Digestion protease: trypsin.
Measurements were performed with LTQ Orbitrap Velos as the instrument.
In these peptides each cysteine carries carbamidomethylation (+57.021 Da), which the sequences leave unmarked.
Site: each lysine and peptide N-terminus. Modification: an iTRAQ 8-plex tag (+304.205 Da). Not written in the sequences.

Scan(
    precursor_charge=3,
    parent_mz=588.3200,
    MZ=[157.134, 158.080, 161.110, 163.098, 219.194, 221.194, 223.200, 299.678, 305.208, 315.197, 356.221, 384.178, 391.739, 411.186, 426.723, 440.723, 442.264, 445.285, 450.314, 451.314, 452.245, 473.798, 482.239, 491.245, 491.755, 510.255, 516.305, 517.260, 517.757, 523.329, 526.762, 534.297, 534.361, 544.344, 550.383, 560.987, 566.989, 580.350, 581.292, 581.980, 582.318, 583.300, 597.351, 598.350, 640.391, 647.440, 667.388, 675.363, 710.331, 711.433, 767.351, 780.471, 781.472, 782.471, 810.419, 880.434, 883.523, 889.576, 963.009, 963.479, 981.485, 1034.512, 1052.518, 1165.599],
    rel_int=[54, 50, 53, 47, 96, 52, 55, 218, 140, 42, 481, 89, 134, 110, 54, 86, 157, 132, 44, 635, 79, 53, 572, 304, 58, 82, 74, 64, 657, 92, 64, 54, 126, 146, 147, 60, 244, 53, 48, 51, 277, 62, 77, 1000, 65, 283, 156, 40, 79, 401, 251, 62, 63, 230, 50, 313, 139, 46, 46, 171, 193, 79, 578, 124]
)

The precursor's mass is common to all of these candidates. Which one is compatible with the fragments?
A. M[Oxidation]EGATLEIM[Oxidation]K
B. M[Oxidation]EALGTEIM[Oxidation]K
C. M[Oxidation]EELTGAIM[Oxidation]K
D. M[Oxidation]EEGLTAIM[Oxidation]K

D
How many b and y ions does each candidate match? 9 for A, 9 for B, 13 for C and 17 for D.

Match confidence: 99%
Ion assignments: 598.350: y2, 451.314: y1, 1052.518: b7, 356.221: y3(2+), 711.433: y3, 880.434: b5, 647.440: y3-CH4SO, 582.318: parent-H2O(3+), 767.351: b4, 566.989: parent-CH4SO(3+), 782.471: y4, 299.678: y2(2+), 981.485: b6, 963.479: b6-H2O, 442.264: y5(2+), 883.523: y5, 391.739: y4(2+), 1165.599: b8, 710.331: b3, 452.245: b1, 1034.512: b7-H2O, 581.292: b2